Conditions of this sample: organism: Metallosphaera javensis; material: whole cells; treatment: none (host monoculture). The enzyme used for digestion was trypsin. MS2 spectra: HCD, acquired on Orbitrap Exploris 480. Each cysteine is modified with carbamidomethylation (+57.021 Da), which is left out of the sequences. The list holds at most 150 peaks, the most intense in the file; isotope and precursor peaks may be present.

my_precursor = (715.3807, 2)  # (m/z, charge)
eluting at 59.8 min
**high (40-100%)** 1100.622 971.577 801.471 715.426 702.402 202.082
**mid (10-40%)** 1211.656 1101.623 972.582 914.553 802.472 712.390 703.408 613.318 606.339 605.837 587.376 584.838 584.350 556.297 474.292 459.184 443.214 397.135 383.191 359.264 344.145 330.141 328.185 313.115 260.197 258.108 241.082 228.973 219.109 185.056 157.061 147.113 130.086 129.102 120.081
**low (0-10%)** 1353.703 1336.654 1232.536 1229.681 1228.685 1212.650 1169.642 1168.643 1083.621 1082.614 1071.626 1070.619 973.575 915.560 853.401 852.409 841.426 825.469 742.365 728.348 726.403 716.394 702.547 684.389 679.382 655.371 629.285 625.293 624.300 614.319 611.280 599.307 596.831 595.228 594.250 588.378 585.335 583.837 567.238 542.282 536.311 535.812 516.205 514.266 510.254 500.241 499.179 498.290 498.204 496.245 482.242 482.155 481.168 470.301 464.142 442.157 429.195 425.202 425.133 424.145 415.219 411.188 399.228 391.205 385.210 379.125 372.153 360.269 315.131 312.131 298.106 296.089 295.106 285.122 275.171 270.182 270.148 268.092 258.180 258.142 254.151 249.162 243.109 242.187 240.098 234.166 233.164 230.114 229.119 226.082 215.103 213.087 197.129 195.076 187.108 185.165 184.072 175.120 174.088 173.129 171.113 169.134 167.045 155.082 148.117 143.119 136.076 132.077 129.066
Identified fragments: 129.102 = y1-H2O, 130.086 = y1-NH3, 143.119 = internal-GL-CO, 147.113 = y1, 148.117 = y1 13C, 171.113 = internal-GL, 174.088 = a2, 184.072 = b2-H2O, 185.056 = b2-NH3, 187.108 = internal-VD-CO, 202.082 = b2, 215.103 = internal-VD, 229.119 = internal-DL, 230.114 = internal-QE-CO, 240.098 = internal-QE-H2O, 242.187 = y2-H2O, 243.109 = internal-NQ, 258.108 = internal-QE, 260.197 = y2, 270.182 = internal-GLV, 312.131 = b3-H2O, 313.115 = b3-NH3, 315.131 = internal-QEG, 328.185 = internal-LVD, 330.141 = b3, 344.145 = internal-DLN[+0.9840], 359.264 = y3, 360.269 = y3 13C, 372.153 = internal-NQE, 385.210 = internal-GLVD, 442.157 = b4-NH3, 443.214 = internal-VDLN[+0.9840], 459.184 = b4, 474.292 = y4, 499.179 = b5-NH3, 516.205 = b5, 587.376 = y5, 588.378 = y5 13C, 605.837 = y11-H2O^2, 606.339 = y11-H2O^2 13C, 611.280 = b6-H2O, 629.285 = b6, 684.389 = y6-H2O, 702.402 = y6, 703.408 = y6 13C, 801.471 = y7, 802.472 = y7 13C, 914.553 = y8, 915.560 = y8 13C, 971.577 = y9, 972.582 = y9 13C, 1082.614 = y10-H2O, 1083.621 = y10-H2O 13C, 1100.622 = y10, 1101.623 = y10 13C, 1211.656 = y11-NH3, 1212.650 = y11-NH3 13C, 1228.685 = y11, 1229.681 = y11 13C
Candidates:
1. SNQEGLVDLN[+0.9840]VLK | 99%
Modifications: deamidation on N10 | Monoisotopic mass: 1428.7460 Da | Error: +0.6 ppm | Matched intensity: 62% | Bonds covered: 11 of 12 | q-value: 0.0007 | Neutral mass: 1428.747 Da